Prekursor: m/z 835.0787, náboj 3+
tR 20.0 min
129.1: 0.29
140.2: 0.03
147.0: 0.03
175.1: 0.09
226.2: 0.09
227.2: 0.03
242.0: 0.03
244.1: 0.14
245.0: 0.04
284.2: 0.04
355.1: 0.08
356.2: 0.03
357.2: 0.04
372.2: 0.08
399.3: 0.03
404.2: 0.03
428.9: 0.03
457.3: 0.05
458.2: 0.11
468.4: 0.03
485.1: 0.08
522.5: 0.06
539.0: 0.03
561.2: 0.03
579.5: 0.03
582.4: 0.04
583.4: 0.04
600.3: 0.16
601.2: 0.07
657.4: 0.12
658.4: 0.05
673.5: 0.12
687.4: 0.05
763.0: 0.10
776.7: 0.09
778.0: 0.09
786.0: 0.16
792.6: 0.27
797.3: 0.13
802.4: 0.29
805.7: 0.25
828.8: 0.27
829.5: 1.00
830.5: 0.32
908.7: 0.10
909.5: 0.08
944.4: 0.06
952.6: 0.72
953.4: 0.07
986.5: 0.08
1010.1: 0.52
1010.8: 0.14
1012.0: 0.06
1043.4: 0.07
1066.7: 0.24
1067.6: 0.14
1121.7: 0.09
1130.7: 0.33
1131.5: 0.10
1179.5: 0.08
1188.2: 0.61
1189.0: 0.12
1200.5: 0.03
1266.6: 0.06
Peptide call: KDQLDSVSGRMENGPSESKPVSR
Estimated confidence: 99%
Close rivals: -
Modified residues: none; Elemental formula: C101H171N33O39S; Precursor mass error: +0.4 ppm; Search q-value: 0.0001; Species: Mus musculus
Peak assignments: 175.1 y1; 244.1 b2; 355.1 b3-NH3; 372.2 b3; 458.2 y4; 485.1 b4; 522.5 y10 2+; 579.5 y11 2+; 600.3 b5; 601.2 b5 isotope; 792.6 y22 3+; 802.4 y7; 908.7 y17 2+; 952.6 y18 2+; 986.5 y9; 1010.1 y19 2+; 1043.4 y10; 1066.7 y20 2+; 1121.7 b21 2+ or y21-H2O 2+; 1130.7 y21 2+; 1179.5 y22-NH3 2+ or y22-H2O 2+; 1188.2 y22 2+; 1200.5 b11-NH3

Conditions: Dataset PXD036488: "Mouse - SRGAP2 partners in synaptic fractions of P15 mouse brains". Organism of origin: Mus musculus. The digest was prepared with trypsin. The peptide ions were fragmented by HCD; the mass spectrometer was Orbitrap Fusion. The fragment scans are low resolution (about ±0.5 m/z).